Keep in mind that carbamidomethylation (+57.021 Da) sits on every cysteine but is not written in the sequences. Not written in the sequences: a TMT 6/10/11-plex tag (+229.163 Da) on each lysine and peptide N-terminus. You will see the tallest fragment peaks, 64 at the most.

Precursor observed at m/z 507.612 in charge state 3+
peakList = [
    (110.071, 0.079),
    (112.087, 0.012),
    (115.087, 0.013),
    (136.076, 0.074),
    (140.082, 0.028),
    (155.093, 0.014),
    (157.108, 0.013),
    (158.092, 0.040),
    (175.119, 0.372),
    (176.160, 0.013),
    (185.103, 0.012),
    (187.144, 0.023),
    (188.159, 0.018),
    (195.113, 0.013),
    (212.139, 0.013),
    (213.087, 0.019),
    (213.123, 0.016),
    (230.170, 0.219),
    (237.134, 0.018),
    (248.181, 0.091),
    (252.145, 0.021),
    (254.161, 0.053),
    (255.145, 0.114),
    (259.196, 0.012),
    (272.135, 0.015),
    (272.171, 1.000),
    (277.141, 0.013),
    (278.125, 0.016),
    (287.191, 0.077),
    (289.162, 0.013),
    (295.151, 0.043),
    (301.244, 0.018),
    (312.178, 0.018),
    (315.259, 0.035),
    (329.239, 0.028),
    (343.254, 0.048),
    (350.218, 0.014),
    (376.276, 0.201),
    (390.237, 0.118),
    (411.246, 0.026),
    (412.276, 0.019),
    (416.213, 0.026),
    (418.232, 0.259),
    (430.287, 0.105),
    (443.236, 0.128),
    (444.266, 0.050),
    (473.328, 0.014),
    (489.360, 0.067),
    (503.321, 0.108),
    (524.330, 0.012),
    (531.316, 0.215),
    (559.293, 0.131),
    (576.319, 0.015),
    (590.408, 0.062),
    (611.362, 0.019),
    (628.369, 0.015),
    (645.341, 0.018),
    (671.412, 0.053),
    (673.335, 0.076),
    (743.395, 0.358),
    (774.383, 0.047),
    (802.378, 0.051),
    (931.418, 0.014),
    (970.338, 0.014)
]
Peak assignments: 376.276: y1, 489.360: y2, 590.408: y3, 329.239: b1, 444.266: b2, 559.293: b3, 673.335: b4, 802.378: b5, 931.418: b6, 287.191: y3-NH3++, 301.244: a1, 645.341: a4, 774.383: a5, 230.170: intact tag
Suggested sequence: VDDNEETIK (prob. 99%)
Modifications: only the fixed ones; Molecular formula: C59[13C]8H111N13[15N]2O24; Calculated mass: 1519.8135 Da; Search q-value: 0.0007; Measured neutral mass: 1519.814 Da

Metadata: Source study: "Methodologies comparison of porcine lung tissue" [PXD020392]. The origin of the sample is Sus scrofa domesticus. Recorded for this sample: material: lung tissue; tmt mix: control and hydrogen sulfide inhalation lung samples; fraction: fraction 4. The protease used was trypsin. Acquired on Orbitrap Fusion Lumos with HCD.